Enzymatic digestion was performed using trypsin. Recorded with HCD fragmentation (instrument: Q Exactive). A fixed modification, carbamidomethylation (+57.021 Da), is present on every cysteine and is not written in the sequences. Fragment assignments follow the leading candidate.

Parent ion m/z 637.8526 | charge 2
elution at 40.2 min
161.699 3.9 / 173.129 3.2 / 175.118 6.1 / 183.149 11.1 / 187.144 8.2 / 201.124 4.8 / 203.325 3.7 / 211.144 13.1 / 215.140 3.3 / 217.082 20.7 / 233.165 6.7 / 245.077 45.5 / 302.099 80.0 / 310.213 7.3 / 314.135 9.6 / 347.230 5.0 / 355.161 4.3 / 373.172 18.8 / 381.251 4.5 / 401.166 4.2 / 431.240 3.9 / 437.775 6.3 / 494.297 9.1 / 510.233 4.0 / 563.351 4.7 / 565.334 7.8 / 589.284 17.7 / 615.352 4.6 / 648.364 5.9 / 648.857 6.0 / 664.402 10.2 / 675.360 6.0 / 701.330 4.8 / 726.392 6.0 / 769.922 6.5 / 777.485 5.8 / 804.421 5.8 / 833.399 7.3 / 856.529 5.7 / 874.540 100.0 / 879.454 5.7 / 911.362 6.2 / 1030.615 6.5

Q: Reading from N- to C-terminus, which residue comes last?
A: That is lysine (K).

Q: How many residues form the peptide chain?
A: 12 residues in total.

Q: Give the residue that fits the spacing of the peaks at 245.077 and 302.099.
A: Taking the difference yields 57.022, in agreement with glycine (G), residue mass 57.021.

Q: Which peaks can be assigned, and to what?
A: 347.23 = y3; 494.30 = y4; 565.33 = y5; 664.40 = y6; 777.49 = y7; 874.54 = y8; 437.78 = y8²⁺; 245.08 = b2; 302.10 = b3; 401.17 = b4; 856.53 = y8-H2O; 217.08 = a2; 373.17 = a4; 173.13 = int(SL-CO); 183.15 = int(PL-CO); 201.12 = int(SL); 211.14 = int(PL); 310.21 = int(VPL); 381.25 = int(PLVA); 615.35 = int(PLVAFS)

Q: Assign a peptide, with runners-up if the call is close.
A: DEGVPLVAFSLK
Probability correct: 99%

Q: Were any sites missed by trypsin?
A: The peptide contains none.